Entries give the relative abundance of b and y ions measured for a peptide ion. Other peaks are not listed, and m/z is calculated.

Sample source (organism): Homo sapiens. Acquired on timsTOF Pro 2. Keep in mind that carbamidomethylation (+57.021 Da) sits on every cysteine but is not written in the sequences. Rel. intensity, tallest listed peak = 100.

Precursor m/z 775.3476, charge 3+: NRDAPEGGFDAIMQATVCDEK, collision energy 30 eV
276.16, 9 = y2 | 386.18, 8 = b3 | 530.23, 100 = b10++ | 541.24, 8 = y9++
551.21, 54 = y4 | 565.75, 38 = b11++ | 622.29, 20 = b12++ | 633.30, 9 = y11++
650.28, 57 = y5 | 683.31, 46 = b6 | 687.81, 40 = b13++ | 751.33, 42 = y6
751.84, 19 = b14++ | 797.35, 9 = b8 | 822.37, 8 = y7 | 944.42, 37 = b9
950.42, 57 = y8 | 1081.47, 27 = y9 | 1130.49, 20 = b11 | 1194.55, 36 = y10
1243.57, 33 = b12

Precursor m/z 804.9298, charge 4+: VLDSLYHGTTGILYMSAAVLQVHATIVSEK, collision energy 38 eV
556.31, 50 = y10++ | 572.79, 12 = b11++ | 612.85, 61 = y11++ | 629.33, 12 = b12++
662.39, 100 = y12++ | 676.39, 98 = y6 | 697.90, 30 = y13++ | 733.42, 40 = y14++
776.94, 45 = y15++ | 876.44, 59 = b16++ | 884.48, 64 = y8 | 923.99, 62 = y17++
980.53, 58 = y18++ | 983.55, 12 = y9 | 1224.69, 12 = y11 | 1257.65, 31 = b12
1370.73, 52 = b13

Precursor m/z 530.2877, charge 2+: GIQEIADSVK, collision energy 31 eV
333.21, 42 = y3 | 428.21, 89 = b4 | 448.24, 40 = y4 | 519.28, 100 = y5
632.36, 68 = y6 | 761.40, 47 = y7 | 889.46, 43 = y8

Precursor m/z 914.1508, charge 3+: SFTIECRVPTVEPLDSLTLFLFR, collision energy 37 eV
322.19, 46 = y2 | 336.16, 34 = b3 | 435.27, 34 = y3 | 447.71, 100 = b7++
497.24, 42 = b8++ | 545.77, 13 = b9++ | 556.31, 36 = y9++ | 578.28, 69 = b5
582.34, 79 = y4 | 596.29, 68 = b10++ | 645.83, 18 = b11++ | 661.38, 92 = y11++
695.42, 42 = y5 | 710.35, 66 = b12++ | 725.90, 16 = y12++ | 758.88, 55 = b13++
796.47, 53 = y6 | 815.42, 31 = b14++ | 872.93, 11 = b15++ | 874.49, 12 = y15++
894.41, 26 = b7 | 909.56, 37 = y7 | 916.45, 63 = b16++ | 924.02, 70 = y16++
972.99, 49 = b17++ | 993.48, 46 = b8 | 996.59, 42 = y8 | 1080.06, 12 = b19++
1082.09, 58 = y18++ | 1111.61, 11 = y9 | 1146.61, 11 = y19++ | 1191.58, 35 = b10
1224.70, 43 = y10 | 1253.67, 33 = y21++ | 1290.65, 11 = b11 | 1321.75, 47 = y11
1419.69, 49 = b12 | 1450.79, 44 = y12 | 1549.86, 22 = y13

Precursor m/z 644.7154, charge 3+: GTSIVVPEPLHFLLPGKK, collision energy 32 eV
246.11, 100 = b3 | 575.36, 56 = y10++ | 655.45, 12 = y6 | 688.41, 10 = y12++
802.52, 51 = y7 | 1149.71, 40 = y10 | 1375.81, 22 = y12

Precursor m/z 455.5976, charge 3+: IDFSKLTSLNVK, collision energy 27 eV
229.12, 55 = b2 | 360.22, 33 = y3 | 451.79, 100 = y8++ | 495.30, 77 = y9++
560.31, 29 = b10++ | 560.34, 15 = y5 | 591.31, 40 = b5 | 626.35, 59 = y11++
661.39, 35 = y6 | 774.47, 66 = y7 | 892.48, 12 = b8 | 902.57, 13 = y8
989.60, 47 = y9